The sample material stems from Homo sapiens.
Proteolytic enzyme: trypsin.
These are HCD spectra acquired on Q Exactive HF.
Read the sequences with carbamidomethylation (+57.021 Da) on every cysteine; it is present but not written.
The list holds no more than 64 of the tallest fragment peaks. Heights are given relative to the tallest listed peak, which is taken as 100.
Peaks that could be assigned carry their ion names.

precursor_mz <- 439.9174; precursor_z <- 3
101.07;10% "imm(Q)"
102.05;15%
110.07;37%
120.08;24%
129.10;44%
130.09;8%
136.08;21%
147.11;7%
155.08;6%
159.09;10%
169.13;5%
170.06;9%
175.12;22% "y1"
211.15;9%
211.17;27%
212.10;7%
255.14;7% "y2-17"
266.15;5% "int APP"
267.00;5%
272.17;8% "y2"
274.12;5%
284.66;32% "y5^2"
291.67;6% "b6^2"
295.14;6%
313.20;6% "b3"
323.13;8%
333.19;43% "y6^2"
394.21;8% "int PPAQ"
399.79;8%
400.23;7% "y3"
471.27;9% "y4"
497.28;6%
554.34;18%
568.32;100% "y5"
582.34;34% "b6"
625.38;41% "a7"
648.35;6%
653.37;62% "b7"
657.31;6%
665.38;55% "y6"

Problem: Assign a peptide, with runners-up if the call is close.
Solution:
  GRVPTAAPPAQPR: 0.99